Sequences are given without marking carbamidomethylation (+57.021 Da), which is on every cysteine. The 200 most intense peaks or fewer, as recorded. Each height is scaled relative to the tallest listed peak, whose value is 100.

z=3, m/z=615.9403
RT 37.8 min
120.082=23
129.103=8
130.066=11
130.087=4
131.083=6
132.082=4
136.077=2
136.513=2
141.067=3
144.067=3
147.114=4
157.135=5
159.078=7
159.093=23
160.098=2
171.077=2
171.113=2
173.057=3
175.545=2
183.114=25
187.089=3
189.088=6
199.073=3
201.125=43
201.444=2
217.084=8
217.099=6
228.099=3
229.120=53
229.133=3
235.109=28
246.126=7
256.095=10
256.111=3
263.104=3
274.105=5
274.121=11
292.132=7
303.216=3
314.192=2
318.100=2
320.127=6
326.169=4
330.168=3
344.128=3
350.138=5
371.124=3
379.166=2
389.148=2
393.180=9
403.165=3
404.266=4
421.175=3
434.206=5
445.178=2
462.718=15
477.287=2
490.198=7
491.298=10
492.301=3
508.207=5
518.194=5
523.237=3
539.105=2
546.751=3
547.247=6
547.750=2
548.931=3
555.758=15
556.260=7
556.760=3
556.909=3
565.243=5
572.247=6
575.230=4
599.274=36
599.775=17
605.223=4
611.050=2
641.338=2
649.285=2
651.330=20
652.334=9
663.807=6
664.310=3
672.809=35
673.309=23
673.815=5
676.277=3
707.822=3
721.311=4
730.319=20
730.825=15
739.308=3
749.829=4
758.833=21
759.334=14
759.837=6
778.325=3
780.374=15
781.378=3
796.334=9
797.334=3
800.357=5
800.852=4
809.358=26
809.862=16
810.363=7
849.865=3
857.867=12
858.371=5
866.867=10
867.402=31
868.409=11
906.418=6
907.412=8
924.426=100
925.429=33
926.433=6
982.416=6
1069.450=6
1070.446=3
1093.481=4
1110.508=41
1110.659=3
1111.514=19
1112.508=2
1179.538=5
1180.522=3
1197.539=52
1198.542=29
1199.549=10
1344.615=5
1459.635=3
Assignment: LDTGN(deam)FSWGSECSTRK
Confidence: 99%
PTMs: deamidation on N5
Chemical formula: C77H116N22O29S
Theoretical neutral mass: 1844.7999 Da
Precursor mass error: -0.5 ppm
Backbone bonds with an ion: 15 of 15
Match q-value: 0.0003
Measured neutral mass: 1844.799 Da
Order not shown by the fragments: none
Fragment annotation:
147.11 y1
303.22 y2
404.27 y3
491.30 y4
651.33 y5
326.17 y5++
780.37 y6
867.40 y7
434.21 y7++
924.43 y8
462.72 y8++
1110.51 y9
555.76 y9++
1197.54 y10
599.27 y10++
1344.62 y11
672.81 y11++
1459.64 y12
730.32 y12++
758.83 y13++
809.36 y14++
866.87 y15++
229.12 b2
330.17 b3
649.29 b6
129.10 y1-H2O
130.09 y1-NH3
906.42 y8-H2O
1093.48 y9-NH3
546.75 y9-H2O++
547.25 y9-NH3++
1179.54 y10-H2O
1180.52 y10-NH3
663.81 y11-H2O++
721.31 y12-H2O++
749.83 y13-H2O++
800.36 y14-H2O++
857.87 y15-H2O++
201.13 a2
131.08 int(TG-CO)
141.07 int(TG-H2O)
159.08 int(TG)
171.08 int(ST-H2O)
173.06 int(GN(deam))
189.09 int(ST)
199.07 int(DT-H2O)
217.08 int(DT)
217.10 int(FS-H2O)
235.11 int(FS)
246.13 int(SW-CO)
256.10 int(DTG-H2O)
256.11 int(SW-H2O)
263.10 int(N(deam)F)
274.11 int(DTG)
274.12 int(SW)
320.13 int(GN(deam)F)
350.14 int(N(deam)FS)
421.18 int(TGN(deam)F)
120.08 immonium F
159.09 immonium W
160.10 immonium W 13C
492.30 y4 13C
547.75 y9-NH3++ 13C
556.26 y9++ 13C
556.76 y9++ 13C2
599.78 y10++ 13C
652.33 y5 13C
664.31 y11-H2O++ 13C
673.31 y11++ 13C
673.82 y11++ 13C2
730.83 y12++ 13C
759.33 y13++ 13C
759.84 y13++ 13C2
781.38 y6 13C
800.85 y14-H2O++ 13C
809.86 y14++ 13C
810.36 y14++ 13C2
858.37 y15-H2O++ 13C
868.41 y7 13C
925.43 y8 13C
926.43 y8 13C2
1111.51 y9 13C
1112.51 y9 13C2
1198.54 y10 13C
1199.55 y10 13C2

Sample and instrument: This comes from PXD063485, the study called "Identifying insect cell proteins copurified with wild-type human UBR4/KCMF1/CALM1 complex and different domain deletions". organism=Trichoplusia ni. The digest was prepared with trypsin. The spectra come from Orbitrap Exploris 480, and fragmentation was by HCD.